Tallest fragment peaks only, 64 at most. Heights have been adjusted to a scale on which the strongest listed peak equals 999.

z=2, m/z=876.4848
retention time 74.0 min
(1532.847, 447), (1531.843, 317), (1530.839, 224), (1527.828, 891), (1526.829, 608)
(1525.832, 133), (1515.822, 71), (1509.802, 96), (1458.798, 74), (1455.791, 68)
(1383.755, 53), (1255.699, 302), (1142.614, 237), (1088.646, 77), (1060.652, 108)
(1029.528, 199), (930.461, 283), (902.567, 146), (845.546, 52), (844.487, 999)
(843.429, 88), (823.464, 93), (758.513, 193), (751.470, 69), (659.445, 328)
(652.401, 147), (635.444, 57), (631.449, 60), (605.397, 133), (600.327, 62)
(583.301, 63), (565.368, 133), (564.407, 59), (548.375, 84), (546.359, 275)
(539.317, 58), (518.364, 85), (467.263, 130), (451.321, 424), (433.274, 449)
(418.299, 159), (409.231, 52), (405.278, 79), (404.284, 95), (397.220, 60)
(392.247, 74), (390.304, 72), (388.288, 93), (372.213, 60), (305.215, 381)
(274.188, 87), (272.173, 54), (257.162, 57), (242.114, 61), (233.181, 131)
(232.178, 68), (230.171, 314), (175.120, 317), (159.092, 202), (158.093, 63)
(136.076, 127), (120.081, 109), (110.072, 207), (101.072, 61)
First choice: (tmtpro)-QLLVSGWWGM(ox)VR, probability 0.98
Mods: a TMTpro tag on the N-terminus and oxidation on M10
Matched intensity: 46%
Cleavages seen: 9 of 11
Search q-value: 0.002
Protein: Delta(14)-sterol reductase TM7SF2 (Tm7sf2, Q71KT5)
Organism: Mus musculus
Precursor neutral mass: 1750.955 Da
Order not fixed by the main ion series: W8-M10
Explained peaks:
175.120 → y1
274.188 → y2
433.274 → b1
546.359 → b2
659.445 → b3
758.513 → b4
845.546 → b5
902.567 → b6
1088.646 → b7
158.093 → y1-NH3
257.162 → y2-NH3
600.327 → y5-CH4SO
843.429 → y7-CH4SO
930.461 → y8-CH4SO
1029.528 → y9-CH4SO
1142.614 → y10-CH4SO
1255.699 → y11-CH4SO
405.278 → a1
518.364 → a2
631.449 → a3
1060.652 → a7
844.487 → parent-CH4SO(2+)
101.072 → imm. Q
159.092 → imm. W
305.215 → whole tag

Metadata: The sample comes from Mus musculus. Liver fractions run on short gels, in-gel trypsin digestion, TMT 18-plex labelling, pooled, basic pH reverse-phase offline fractionation, nano C18 acidic LC-MS/MS (90 min) in data-dependent HCD mode. Cleavage enzyme: trypsin. Mass spectrometer Orbitrap Exploris 480, fragmentation HCD.